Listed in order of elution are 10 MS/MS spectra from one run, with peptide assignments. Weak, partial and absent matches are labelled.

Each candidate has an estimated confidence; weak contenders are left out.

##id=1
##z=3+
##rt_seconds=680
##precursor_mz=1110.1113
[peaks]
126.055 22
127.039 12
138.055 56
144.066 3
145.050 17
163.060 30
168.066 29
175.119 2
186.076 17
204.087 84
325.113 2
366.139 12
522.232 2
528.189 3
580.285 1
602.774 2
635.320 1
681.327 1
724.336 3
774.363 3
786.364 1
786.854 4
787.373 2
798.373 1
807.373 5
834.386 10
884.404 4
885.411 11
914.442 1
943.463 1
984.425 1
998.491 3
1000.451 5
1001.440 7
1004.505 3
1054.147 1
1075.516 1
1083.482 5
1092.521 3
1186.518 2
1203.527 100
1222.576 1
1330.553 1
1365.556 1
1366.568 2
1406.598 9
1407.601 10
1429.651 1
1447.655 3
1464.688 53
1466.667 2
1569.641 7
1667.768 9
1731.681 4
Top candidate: not identified

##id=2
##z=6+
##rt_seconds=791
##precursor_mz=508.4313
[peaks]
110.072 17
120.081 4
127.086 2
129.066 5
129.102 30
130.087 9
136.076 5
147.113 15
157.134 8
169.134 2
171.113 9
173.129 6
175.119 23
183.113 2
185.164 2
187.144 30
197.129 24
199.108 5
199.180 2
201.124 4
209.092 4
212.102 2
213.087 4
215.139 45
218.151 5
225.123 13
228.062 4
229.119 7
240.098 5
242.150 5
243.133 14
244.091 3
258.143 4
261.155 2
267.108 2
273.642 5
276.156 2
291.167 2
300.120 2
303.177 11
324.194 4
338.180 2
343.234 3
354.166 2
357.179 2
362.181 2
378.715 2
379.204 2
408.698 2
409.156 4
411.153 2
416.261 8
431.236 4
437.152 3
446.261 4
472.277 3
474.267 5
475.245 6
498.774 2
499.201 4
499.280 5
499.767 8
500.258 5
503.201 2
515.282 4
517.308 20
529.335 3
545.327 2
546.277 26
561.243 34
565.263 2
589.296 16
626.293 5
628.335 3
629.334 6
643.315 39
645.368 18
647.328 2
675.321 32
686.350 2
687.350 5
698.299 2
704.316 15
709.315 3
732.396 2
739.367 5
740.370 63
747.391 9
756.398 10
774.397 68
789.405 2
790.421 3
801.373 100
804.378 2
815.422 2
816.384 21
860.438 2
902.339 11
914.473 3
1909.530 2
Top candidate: no reliable match

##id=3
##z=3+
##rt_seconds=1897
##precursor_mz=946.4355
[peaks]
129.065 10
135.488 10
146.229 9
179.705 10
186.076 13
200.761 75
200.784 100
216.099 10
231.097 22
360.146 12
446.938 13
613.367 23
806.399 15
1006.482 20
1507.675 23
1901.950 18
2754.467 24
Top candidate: QSVQQQSNLSETPSTSEAESNLETSR
Reliability: uncertain, 60%
Fragment annotation: y_7 (806.40), y_9 (1006.48), y_14 (1507.68), b_2 (216.10)

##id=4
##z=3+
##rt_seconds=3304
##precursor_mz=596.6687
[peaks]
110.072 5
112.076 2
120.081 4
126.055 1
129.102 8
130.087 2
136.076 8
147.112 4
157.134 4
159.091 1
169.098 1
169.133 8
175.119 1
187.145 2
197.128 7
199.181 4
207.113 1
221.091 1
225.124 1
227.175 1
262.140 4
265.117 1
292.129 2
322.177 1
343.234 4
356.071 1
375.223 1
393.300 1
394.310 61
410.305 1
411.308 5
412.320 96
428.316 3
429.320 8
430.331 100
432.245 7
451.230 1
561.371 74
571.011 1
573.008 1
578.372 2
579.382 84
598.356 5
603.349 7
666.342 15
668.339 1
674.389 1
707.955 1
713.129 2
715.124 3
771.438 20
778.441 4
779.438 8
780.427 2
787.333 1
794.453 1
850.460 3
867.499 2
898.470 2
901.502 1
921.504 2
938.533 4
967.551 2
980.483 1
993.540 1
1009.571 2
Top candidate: unknown

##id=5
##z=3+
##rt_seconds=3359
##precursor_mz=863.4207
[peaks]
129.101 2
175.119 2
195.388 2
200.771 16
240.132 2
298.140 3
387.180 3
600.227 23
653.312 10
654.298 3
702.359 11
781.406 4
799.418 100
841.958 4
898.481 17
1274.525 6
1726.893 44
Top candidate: EKEESTDSAVESVAEVVPPETLDK
Reliability: uncertain, 60%
Fragment annotation: y_6 (702.36), y_7 (799.42), y_8 (898.48), y_16++ (841.96), y_1-H2O (129.10), y_7-H2O (781.41), b_2-H2O (240.13), b_12-H2O (1274.53), internal PPETLD (653.31)

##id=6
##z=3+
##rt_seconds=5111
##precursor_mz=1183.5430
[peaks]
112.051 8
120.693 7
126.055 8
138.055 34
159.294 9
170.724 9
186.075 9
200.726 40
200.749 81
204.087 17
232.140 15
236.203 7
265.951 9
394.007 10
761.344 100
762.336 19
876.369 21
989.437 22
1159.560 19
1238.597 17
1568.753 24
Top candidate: EIC[Carbamidomethyl]SPSSGAHIVLPGYYSPDQMGLLDPETSDGR
Reliability: uncertain, 60%
Fragment annotation: y_2 (232.14), y_7 (761.34), y_8 (876.37), y_11 (1159.56)

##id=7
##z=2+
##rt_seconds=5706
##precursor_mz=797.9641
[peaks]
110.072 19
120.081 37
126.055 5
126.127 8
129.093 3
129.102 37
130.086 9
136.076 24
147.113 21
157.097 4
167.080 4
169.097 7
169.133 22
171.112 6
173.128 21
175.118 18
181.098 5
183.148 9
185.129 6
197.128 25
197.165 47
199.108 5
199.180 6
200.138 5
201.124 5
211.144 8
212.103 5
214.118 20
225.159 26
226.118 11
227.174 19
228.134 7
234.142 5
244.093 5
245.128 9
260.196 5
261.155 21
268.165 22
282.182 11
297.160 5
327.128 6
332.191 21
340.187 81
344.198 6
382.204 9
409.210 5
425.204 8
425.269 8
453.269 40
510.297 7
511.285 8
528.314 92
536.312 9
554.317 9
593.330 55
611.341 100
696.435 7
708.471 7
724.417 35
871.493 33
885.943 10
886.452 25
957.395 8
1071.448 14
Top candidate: unknown

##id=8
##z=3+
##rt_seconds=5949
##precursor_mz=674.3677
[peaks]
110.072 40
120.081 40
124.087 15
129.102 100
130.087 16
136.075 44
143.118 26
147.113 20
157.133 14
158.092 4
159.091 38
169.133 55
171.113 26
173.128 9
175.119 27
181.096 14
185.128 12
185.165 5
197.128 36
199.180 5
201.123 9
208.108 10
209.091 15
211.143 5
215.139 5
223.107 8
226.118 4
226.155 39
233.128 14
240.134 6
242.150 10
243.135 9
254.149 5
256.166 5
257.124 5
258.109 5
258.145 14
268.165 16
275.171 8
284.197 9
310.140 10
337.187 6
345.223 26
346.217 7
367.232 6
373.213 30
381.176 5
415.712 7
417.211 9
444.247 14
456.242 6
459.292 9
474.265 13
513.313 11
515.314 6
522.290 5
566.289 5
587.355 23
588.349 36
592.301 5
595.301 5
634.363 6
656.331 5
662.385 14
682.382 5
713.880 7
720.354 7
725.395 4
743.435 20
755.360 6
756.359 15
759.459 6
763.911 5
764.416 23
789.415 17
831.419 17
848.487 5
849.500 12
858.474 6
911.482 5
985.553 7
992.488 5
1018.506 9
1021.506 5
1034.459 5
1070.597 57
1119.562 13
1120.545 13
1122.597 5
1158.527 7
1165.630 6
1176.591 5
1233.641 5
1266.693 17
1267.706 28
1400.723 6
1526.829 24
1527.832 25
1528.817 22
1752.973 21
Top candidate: SLKMKLSLQSC[Carbamidomethyl]LLQDTR
Reliability: uncertain, 50%
Fragment annotation: y_1 (175.12), y_6++ (373.21), y_8 (992.49), y_9 (1120.55), y_10 (1233.64), b_2 (201.12), b_5 (588.35), b_9++ (515.31), y_1-NH3 (158.09), a_2 (173.13)

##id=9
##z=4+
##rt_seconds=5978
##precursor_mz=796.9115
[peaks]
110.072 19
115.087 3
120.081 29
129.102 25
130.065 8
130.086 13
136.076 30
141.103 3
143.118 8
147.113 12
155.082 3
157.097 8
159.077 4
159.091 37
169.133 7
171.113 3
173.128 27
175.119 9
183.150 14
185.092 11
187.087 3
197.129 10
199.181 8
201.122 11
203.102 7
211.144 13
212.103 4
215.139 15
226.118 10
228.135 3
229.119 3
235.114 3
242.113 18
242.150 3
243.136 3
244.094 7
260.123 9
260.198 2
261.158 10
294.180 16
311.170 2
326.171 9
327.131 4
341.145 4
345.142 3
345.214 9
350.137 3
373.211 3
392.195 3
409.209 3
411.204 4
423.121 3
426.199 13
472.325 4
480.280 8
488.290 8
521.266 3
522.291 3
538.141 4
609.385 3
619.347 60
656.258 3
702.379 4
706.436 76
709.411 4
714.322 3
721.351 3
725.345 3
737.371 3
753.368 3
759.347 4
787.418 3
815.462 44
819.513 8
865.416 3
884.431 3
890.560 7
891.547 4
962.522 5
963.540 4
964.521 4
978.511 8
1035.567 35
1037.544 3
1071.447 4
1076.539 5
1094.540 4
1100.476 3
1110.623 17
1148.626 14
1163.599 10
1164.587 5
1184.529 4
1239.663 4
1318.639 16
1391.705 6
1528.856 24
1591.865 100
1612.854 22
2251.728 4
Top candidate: unidentified

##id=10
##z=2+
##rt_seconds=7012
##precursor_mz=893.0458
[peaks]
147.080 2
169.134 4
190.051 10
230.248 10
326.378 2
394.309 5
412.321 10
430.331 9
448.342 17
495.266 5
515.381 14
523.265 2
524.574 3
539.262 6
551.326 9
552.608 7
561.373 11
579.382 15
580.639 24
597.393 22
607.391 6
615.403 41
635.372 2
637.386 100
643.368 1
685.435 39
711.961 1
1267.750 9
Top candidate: SNLLFKPKATLQRLR
Reliability: uncertain, 55%
Fragment annotation: y_5 (685.44)

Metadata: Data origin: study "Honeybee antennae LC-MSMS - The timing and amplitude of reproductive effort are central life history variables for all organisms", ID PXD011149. Organism: Apis mellifera. The peptides result from digestion with trypsin. Run on Q Exactive.